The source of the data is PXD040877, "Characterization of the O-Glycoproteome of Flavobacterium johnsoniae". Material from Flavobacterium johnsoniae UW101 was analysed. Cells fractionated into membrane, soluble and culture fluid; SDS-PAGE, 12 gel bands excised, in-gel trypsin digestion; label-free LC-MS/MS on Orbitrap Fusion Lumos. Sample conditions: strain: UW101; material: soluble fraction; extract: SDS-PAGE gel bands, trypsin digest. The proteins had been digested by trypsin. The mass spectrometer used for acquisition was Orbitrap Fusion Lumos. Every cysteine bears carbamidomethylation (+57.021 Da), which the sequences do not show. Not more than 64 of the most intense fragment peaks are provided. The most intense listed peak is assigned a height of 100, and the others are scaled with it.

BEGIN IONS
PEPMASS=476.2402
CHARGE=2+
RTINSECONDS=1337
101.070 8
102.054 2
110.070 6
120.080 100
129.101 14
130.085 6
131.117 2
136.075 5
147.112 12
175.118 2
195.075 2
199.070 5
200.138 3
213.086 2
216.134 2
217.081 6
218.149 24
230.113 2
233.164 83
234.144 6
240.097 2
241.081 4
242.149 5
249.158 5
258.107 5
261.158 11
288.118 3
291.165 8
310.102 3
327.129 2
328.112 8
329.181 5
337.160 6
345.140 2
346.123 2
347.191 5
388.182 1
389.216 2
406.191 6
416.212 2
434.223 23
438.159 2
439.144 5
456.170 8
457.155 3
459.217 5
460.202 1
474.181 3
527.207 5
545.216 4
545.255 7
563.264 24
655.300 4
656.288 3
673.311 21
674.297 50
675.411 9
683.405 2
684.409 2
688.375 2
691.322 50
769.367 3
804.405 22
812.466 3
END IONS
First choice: FLQESEAK
Posterior probability: 0.99
Elemental formula: C42H66N10O15
Intensity explained: 82%
Protein: Arginase/agmatinase/formiminoglutamase (Fjoh_4572, A5FB51)
Location: 41-48
Protein's organism: Flavobacterium johnsoniae
Order taken from the database: none
Interpreted peaks: 101.070 Q immonium, 102.054 E immonium, 120.080 F immonium, 129.101 y1-H2O+, 130.085 y1-NH3+, 147.112 y1+, 199.070 ES-H2O internal, 200.138 y2-H2O+, 217.081 ES internal, 218.149 y2+, 230.113 QE-CO internal, 233.164 a2+, 240.097 QE-H2O internal, 242.149 LQ internal, 258.107 QE internal, 261.158 b2+, 288.118 SEA internal, 327.129 QES-H2O internal, 328.112 ESE-H2O internal, 329.181 y3-H2O+, 337.160 y6-H2O++, 345.140 QES internal, 346.123 ESE internal, 347.191 y3+, 389.216 b3+, 416.212 y4-H2O+, 434.223 y4+, 474.181 QESE internal, 545.255 y5-H2O+, 563.264 y5+, 673.311 y6-H2O+, 674.297 y6-NH3+, 691.322 y6+, 804.405 y7+